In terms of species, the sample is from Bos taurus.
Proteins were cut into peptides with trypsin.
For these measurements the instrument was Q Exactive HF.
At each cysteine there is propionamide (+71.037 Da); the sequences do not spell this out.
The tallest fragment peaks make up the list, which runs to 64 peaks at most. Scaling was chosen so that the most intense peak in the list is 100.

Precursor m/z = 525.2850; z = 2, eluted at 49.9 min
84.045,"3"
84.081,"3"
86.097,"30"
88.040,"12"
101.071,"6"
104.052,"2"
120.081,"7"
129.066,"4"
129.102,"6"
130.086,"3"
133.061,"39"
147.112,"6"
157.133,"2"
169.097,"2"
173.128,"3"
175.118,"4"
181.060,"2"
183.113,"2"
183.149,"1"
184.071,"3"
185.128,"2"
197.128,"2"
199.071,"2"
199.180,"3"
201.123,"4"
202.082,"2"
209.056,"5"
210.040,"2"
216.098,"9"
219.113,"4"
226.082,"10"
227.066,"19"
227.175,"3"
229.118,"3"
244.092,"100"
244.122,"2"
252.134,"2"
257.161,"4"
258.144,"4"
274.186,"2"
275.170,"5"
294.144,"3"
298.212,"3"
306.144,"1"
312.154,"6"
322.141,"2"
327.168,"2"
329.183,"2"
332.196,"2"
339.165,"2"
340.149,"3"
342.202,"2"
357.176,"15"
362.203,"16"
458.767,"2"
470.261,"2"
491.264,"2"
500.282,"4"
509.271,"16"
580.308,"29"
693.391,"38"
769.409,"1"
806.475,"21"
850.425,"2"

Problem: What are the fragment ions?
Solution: 147.112 -> y1, 275.170 -> y2, 362.203 -> y3, 509.271 -> y4, 580.308 -> y5, 693.391 -> y6, 806.475 -> y7, 244.092 -> b2, 357.176 -> b3, 470.261 -> b4, 129.102 -> y1-H2O, 130.086 -> y1-NH3, 257.161 -> y2-H2O, 258.144 -> y2-NH3, 491.264 -> y4-H2O, 458.767 -> y8-H2O²⁺, 226.082 -> b2-H2O, 227.066 -> b2-NH3, 339.165 -> b3-H2O, 340.149 -> b3-NH3, 88.040 -> a1, 216.098 -> a2, 329.183 -> a3, 157.133 -> internal LA-CO, 185.128 -> internal LA, 199.180 -> internal IL-CO, 219.113 -> internal AF, 227.175 -> internal IL, 298.212 -> internal ILA, 306.144 -> internal AFS, 332.196 -> internal LAF, 84.045 -> imm Q-NH3, 84.081 -> imm K-NH3, 86.097 -> imm L/I, 101.071 -> imm Q, 120.081 -> imm F

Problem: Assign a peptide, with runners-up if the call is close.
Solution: DQILAFSQK - 0.99

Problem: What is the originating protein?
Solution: Carbonic anhydrase 4 (CA4, Q95323), residues 247 to 255.

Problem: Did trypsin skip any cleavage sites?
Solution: Zero missed sites.

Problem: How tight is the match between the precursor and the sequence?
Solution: By calculation the m/z is 525.2849, which means an error of +0.1 ppm.